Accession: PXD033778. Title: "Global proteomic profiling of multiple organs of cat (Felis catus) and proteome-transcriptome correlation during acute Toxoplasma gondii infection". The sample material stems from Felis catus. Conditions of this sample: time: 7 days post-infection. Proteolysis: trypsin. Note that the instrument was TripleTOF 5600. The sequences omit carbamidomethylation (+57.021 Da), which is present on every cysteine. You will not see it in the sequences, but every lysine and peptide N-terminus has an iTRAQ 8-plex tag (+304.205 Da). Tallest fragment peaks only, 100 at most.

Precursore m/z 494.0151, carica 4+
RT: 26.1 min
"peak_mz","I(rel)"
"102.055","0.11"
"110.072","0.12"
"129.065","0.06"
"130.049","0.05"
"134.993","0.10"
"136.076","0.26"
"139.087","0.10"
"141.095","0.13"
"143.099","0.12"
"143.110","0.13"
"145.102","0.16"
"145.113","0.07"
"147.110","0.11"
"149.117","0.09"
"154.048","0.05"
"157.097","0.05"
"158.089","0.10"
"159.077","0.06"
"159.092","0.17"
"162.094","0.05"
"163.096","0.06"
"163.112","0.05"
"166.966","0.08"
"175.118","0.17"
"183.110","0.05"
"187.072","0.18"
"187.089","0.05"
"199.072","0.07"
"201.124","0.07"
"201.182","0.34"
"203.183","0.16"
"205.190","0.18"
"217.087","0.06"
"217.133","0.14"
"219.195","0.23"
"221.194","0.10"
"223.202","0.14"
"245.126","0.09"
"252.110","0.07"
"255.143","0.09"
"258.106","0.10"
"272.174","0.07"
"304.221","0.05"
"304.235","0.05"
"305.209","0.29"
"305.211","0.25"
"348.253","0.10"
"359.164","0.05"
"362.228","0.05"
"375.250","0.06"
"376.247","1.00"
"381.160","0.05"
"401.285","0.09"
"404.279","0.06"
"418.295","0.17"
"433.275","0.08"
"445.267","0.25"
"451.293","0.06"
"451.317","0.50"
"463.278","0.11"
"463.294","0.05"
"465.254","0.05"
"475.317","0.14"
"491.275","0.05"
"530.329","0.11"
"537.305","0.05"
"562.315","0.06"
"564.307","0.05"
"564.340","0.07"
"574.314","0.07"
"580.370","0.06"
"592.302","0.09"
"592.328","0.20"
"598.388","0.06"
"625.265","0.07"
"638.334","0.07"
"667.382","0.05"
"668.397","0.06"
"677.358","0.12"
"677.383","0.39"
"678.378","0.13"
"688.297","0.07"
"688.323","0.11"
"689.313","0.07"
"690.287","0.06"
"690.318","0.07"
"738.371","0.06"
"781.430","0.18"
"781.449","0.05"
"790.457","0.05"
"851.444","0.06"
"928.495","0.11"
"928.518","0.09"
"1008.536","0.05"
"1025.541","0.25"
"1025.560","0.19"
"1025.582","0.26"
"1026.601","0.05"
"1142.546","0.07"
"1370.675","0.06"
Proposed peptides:
1. ASEAGEVPFNHEILR (prob. 0.99)
Precursor error: -0.4 ppm | Intensity explained: 28% | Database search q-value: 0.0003 | Protein: COP9 signalosome complex subunit 6 (COPS6, A0ABI7W8N2) | Protein positions: 244-258 | Observed mass: 1972.031 Da
Matched peaks: {"102.055": "Imm-E", "110.072": "Imm-H", "175.118": "y1", "258.106": "internal EAG", "305.211": "whole tag", "348.253": "a1", "376.247": "b1", "401.285": "y3", "445.267": "b2-18", "463.278": "b2", "530.329": "y4", "574.314": "b3-18", "592.328": "b3", "667.382": "y5", "781.430": "y6", "928.495": "y7", "1008.536": "y8-17", "1025.560": "y8"}